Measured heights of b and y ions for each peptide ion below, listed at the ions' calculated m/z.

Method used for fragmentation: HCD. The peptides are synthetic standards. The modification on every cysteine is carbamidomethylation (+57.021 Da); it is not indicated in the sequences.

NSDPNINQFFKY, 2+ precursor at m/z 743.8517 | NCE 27
(182.081 5) <y1>
(202.082 60) <b2>
(310.176 34) <y2>
(317.109 27) <b3>
(414.162 2) <b4>
(457.245 12) <y3>
(528.205 4) <b5>
(585.801 66) <y9^2>
(604.313 14) <y4>
(641.289 12) <b6>
(643.314 8) <y10^2>
(686.830 1) <y11^2>
(732.372 7) <y5>
(755.332 2) <b7>
(846.414 34) <y6>
(883.390 4) <b8>
(959.499 13) <y7>
(1030.459 5) <b9>
(1073.542 12) <y8>
(1170.594 100) <y9>
(1177.527 5) <b10>
(1285.621 19) <y10>
(1372.653 2) <y11>

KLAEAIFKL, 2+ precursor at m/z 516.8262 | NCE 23
(132.102 10) <y1>
(242.186 13) <b2>
(260.197 29) <y2>
(313.223 4) <b3>
(407.265 19) <y3>
(442.266 8) <b4>
(451.279 18) <b8^2>
(513.303 10) <b5>
(520.349 4) <y4>
(591.386 11) <y5>
(626.387 41) <b6>
(720.429 9) <y6>
(773.456 100) <b7>
(791.466 62) <y7>
(901.551 15) <b8>
(904.550 63) <y8>

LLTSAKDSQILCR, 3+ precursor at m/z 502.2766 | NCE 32
(175.119 24) <y1>
(224.620 2) <y3^2>
(227.175 32) <b2>
(328.223 2) <b3>
(335.150 18) <y2>
(448.234 36) <y3>
(510.269 29) <y8^2>
(545.787 27) <y9^2>
(561.318 26) <y4>
(589.303 37) <y10^2>
(639.827 100) <y11^2>
(689.376 10) <y5>
(696.369 20) <y12^2>
(776.408 26) <y6>
(891.435 43) <y7>
(944.505 3) <b9>

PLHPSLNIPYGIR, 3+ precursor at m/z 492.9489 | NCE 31
(175.119 4) <y1>
(211.144 1) <b2>
(266.648 2) <b5^2>
(288.203 1) <y2>
(303.174 36) <y5^2>
(323.190 2) <b6^2>
(345.224 10) <y3>
(348.203 11) <b3>
(359.716 1) <y6^2>
(380.211 20) <b7^2>
(436.753 2) <b8^2>
(445.256 1) <b4>
(508.288 22) <y4>
(532.288 3) <b5>
(565.322 1) <y10^2>
(605.341 100) <y5>
(645.372 5) <b6>
(690.393 1) <y12^2>
(718.425 3) <y6>
(759.415 44) <b7>
(832.468 2) <y7>
(872.499 8) <b8>

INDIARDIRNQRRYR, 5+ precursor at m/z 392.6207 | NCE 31
(175.119 4) <y1>
(228.134 1) <b2>
(247.645 1) <y3^2>
(325.696 1) <y4^2>
(338.182 1) <y2>
(343.161 1) <b3>
(350.201 1) <y7^3>
(356.537 1) <b9^3>
(387.895 100) <y8^3>
(389.725 1) <y5^2>
(399.709 1) <b7^2>
(426.238 1) <y9^3>
(437.237 1) <b11^3>
(446.747 1) <y6^2>
(456.251 7) <b8^2>
(501.950 1) <y11^3>
(534.301 1) <b9^2>
(539.645 1) <y12^3>
(577.987 1) <y13^3>
(798.410 1) <b7>